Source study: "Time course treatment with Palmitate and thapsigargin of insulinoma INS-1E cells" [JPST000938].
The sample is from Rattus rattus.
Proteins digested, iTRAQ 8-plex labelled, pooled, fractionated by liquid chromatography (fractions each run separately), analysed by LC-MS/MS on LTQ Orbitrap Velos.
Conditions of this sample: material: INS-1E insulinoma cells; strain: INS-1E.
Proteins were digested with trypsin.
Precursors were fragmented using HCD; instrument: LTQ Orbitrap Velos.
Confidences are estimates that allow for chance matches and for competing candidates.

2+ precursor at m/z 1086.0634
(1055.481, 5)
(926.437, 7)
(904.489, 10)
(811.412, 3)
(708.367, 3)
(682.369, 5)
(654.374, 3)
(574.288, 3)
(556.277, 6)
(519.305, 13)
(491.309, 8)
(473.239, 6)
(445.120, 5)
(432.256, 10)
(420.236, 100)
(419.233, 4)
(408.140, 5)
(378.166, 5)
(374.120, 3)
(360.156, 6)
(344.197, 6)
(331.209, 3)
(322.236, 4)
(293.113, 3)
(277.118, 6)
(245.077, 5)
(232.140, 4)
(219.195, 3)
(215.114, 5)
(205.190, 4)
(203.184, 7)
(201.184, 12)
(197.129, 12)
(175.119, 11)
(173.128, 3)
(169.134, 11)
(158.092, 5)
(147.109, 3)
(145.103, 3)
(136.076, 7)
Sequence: (+304.21)-DVYEDELVPVFETVGR [99%]
Monoisotopic mass: 2170.1101 Da
Error: +1.0 ppm
Matched intensity: 84%
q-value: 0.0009
Protein: RNA-binding protein 47 (Rbm47, Q66H68)
Residues: 81-96
Precursor neutral mass: 2170.112 Da
Order taken from the database: L7-V8, P9-V10, F11-E12
Labelled peaks: 420.236 -> b1, 519.305 -> b2, 197.129 -> VP internal, 169.134 -> VP-CO internal, 175.119 -> y1, 904.489 -> y8, 432.256 -> y4, 491.309 -> a2, 136.076 -> imm. Y, 926.437 -> b5, 344.197 -> PVF internal, 277.118 -> FE internal, 473.239 -> PVFE internal, 360.156 -> FET-H2O internal, 1055.481 -> b6, 682.369 -> b3, 245.077 -> ED internal, 158.092 -> y1-NH3, 408.140 -> YED internal, 378.166 -> FET internal, 215.114 -> y2-NH3, 232.140 -> y2, 654.374 -> a3, 331.209 -> y3, 293.113 -> YE internal, 374.120 -> EDE internal, 574.288 -> PVFET internal, 811.412 -> b4, 708.367 -> y6